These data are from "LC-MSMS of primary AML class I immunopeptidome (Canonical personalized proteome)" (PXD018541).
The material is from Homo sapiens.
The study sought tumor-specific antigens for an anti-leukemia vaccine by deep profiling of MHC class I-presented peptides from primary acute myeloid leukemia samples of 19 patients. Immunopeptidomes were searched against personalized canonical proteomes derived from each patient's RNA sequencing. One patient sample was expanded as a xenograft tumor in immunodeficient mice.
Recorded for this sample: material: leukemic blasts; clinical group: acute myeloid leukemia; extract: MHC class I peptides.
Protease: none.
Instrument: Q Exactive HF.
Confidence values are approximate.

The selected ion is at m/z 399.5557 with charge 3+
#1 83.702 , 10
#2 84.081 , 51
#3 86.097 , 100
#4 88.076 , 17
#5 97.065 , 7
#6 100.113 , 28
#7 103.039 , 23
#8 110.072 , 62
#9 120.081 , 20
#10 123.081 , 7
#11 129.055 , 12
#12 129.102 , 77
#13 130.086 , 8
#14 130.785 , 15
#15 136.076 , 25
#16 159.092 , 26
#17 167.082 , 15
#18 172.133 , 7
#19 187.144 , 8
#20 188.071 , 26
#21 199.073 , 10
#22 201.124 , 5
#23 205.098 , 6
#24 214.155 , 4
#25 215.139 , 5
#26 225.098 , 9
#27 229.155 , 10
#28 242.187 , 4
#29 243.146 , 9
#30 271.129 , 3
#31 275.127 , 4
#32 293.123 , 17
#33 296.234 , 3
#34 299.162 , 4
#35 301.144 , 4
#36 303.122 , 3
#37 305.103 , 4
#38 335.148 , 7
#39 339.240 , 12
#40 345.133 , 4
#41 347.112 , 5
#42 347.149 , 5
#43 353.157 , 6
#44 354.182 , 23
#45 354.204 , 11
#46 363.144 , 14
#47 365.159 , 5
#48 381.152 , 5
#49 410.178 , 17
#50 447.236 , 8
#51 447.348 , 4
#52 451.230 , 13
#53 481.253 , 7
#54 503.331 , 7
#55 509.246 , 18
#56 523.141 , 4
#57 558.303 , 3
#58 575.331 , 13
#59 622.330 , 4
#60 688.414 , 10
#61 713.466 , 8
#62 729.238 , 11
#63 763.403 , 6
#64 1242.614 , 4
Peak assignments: 205.098 is y1, 447.236 is y3, 575.331 is y4, 688.414 is y5, 225.098 is b2, 353.157 is b3, 410.178 is b4, 509.246 is b5, 622.330 is b6, 558.303 is y4-17, 335.148 is b3-18, 481.253 is a5, 84.081 is immonium K-17, 86.097 is immonium L/I, 110.072 is immonium H, 159.092 is immonium W
Match: HSQGVLKNKW (almost certain)
Modified residues: none
Elemental formula: C54H85N17O14
Theoretical neutral mass: 1195.6462 Da
Share of listed intensity explained: 39%
Species: Homo sapiens
Precursor neutral mass: 1195.645 Da